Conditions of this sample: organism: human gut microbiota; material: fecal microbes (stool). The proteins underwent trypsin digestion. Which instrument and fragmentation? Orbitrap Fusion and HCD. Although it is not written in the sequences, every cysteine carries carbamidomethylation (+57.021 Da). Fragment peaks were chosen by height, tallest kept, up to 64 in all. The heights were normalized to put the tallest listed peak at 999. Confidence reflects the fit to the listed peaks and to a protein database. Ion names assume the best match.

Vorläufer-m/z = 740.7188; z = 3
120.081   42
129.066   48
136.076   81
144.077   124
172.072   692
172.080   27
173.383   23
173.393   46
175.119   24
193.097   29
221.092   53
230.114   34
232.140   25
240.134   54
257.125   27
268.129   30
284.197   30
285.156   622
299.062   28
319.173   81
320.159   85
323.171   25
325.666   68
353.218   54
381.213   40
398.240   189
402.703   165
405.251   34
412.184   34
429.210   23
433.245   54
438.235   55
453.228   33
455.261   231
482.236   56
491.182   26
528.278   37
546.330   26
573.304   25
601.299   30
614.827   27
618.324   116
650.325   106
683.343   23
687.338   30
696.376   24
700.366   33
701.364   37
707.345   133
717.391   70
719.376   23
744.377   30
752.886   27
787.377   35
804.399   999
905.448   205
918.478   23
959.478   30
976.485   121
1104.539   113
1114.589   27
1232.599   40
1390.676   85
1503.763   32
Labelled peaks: 136.08 immonium Y | 144.08 a1 | 172.07 b1 | 175.12 y1 | 193.10 internal-GY-CO | 221.09 internal-GY | 230.11 internal-TQ | 232.14 y2 | 257.13 internal-QQ | 268.13 b2-NH3 | 284.20 internal-IIG | 285.16 b2 | 319.17 y3 | 320.16 internal-GYV | 323.17 internal-PGPA | 325.67 y6++ | 381.21 b3-NH3 | 398.24 b3 | 402.70 y8++ | 429.21 internal-TQQA | 433.25 internal-IGYV | 438.24 b4-NH3 | 453.23 y9++ | 455.26 b4 | 482.24 y4 | 601.30 b5-NH3 | 618.32 b5 | 650.33 y6 | 700.37 b6-NH3 | 707.35 y7 | 717.39 b6 | 787.38 y8-NH3 | 804.40 y8 | 905.45 y9 | 976.49 y10 | 1104.54 y11 | 1232.60 y12 | 1390.68 y14 | 1503.76 y15
Proposed sequence: [Carbamyl]-QIIGYVIGTQQATPGPAYSGR
Probability: 0.90
Mods: carbamylation on the N-terminus
Calculated mass: 2219.1335 Da
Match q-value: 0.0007
Precursor neutral mass: 2219.135 Da